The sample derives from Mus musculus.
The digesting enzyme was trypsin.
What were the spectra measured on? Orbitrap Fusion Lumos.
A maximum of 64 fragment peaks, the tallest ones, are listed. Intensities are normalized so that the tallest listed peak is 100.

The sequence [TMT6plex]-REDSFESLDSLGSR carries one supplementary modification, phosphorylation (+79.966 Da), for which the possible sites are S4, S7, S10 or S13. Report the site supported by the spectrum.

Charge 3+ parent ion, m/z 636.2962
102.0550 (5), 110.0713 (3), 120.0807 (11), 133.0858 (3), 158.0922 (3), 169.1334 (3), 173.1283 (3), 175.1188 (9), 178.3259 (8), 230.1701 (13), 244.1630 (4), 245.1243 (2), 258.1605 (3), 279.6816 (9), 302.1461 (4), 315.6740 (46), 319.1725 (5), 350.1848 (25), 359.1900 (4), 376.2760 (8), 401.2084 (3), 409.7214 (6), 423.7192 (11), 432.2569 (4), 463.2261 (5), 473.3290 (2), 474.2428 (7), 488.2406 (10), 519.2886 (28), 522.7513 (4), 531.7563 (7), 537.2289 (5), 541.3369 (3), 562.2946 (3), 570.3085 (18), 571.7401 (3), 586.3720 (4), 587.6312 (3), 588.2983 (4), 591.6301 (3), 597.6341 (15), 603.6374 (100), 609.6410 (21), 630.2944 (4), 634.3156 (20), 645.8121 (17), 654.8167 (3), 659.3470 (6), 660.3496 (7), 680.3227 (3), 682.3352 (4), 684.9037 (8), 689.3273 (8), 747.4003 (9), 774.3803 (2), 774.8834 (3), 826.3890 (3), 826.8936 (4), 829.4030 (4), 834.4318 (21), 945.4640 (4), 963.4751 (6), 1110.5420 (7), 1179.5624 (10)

y8 at 834.4318, y9 at 963.4751 and y10 at 1110.5420 will fit S4 but will not fit S7. The site that agrees with y5 at 519.2886, y6 at 634.3156 and y8 at 834.4318 is S4 and not S10. The ions y5 at 519.2886, y6 at 634.3156 and y8 at 834.4318 fit S4 and not S13. [TMT6plex]-REDS[Phospho]FESLDSLGSR, modified at S4.

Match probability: 99%
Interpreted peaks:
immonium E	102.0550
immonium F	120.0807
y1-NH3	158.0922
y1	175.1188
whole tag	230.1701
y2-NH3	245.1243
b2(2+)	258.1605
y3-NH3	302.1461
b3(2+)	315.6740
y3	319.1725
b4-H3PO4(2+)	350.1848
b5-H3PO4(2+)	423.7192
y4	432.2569
b6-H3PO4(2+)	488.2406
y5	519.2886
b7-H3PO4(2+)	531.7563
b6(2+)	537.2289
b7-H2O(2+)	571.7401
b8-H3PO4(2+)	588.2983
parent-H3PO4(3+)	603.6374
parent-H2O(3+)	630.2944
y6	634.3156
b9-H3PO4(2+)	645.8121
b10-H3PO4(2+)	689.3273
y7	747.4003
b12-H3PO4(2+)	774.3803
b12-H3PO4(2+) 13C	774.8834
y8	834.4318
y9-H2O	945.4640
y9	963.4751
y10	1110.5420
y11-H3PO4	1179.5624